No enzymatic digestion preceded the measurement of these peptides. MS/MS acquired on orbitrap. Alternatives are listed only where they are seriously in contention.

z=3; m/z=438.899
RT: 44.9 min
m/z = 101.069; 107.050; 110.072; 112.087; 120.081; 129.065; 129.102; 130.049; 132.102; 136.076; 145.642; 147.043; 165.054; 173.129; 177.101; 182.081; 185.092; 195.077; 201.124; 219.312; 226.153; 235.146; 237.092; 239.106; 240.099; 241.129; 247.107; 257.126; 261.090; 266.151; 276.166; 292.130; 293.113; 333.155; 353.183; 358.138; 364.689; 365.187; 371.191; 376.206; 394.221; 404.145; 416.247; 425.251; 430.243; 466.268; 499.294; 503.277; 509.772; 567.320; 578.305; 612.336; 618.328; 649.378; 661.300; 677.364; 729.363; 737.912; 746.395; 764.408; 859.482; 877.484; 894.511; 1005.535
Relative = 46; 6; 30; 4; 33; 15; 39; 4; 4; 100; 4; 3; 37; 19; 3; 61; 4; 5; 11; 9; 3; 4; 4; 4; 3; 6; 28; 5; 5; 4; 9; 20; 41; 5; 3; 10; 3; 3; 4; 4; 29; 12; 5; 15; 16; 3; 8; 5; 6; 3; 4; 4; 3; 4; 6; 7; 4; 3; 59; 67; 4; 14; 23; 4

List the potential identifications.
KQHPSVSLQQY (0.99)

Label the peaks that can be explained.
| m/z | ion |
|---|---|
| 136.076 | immonium Y |
| 764.408 | b7 |
| 182.081 | y1 |
| 746.395 | b7-H2O |
| 293.113 | y2-NH3 |
| 120.081 | b2-H2O(2+) |
| 110.072 | immonium H |
| 394.221 | b3 |
| 292.130 | y2-H2O |
| 173.129 | int SL-CO |
| 430.243 | b8-H2O(2+) |
| 877.484 | b8 |
| 201.124 | int SL |
| 677.364 | b6 |
| 503.277 | b9(2+) |
| 257.126 | int QQ |
| 1005.535 | b9 |
| 376.206 | b3-H2O |
| 859.482 | b8-H2O |
| 649.378 | a6 |
| 371.191 | int PSVS |
| 578.305 | b5 |
| 185.092 | int PS |
| 612.336 | int PSVSLQ |

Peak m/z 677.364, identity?
mz=677.364; ion=b6; description=the first 6 residues (KQHPSV), charge 1+

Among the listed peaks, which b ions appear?
b3, b5, b6, b7, b8 and b9.

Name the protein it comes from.
tRNA (32-2'-O)-methyltransferase regulator THADA (THADA, Q6YHU6), residues 718 to 728.

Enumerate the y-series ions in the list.
y1.